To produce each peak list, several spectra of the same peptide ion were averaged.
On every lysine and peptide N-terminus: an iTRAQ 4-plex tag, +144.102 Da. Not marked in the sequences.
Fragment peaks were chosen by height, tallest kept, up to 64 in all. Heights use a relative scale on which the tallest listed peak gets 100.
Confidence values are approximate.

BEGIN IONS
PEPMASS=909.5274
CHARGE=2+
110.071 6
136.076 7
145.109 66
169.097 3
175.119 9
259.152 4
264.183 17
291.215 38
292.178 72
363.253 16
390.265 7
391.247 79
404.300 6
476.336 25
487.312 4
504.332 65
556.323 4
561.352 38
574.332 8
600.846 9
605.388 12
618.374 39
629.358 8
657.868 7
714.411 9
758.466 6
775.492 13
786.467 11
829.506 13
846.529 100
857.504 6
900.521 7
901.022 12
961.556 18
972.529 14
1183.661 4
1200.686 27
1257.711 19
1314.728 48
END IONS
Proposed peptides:
#1 FVLGGPAADAGLTGRK, very high, 99%
Chemical formula: C76[13C]6H136N22[15N]2O22; Matched intensity: 94%; Bonds covered: 12 of 15; Order not fixed by the main ion series: P6-A7, G11-L12, G14-R15
Marked peaks:
846.529  y7
391.247  b2
292.178  b1
145.109  cleaved tag
504.332  b3
1314.728  b13
618.374  b5
561.352  b4
291.215  y1
1200.686  y11
476.336  a3
1257.711  y12
961.556  y8
264.183  a1
363.253  a2
972.529  b9
829.506  y7-NH3
775.492  y6
605.388  y4
901.022  precursor-NH3(2+)
786.467  b7
600.846  y11(2+)
714.411  y14(2+)
629.358  y12(2+)
900.521  precursor-H2O(2+)
657.868  y13(2+)
758.466  y6-NH3
857.504  b8
487.312  y3-NH3
1183.661  y11-NH3
169.097  internal-PA

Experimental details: Material from Plasmodium falciparum was analysed. Peptides were fragmented with HCD.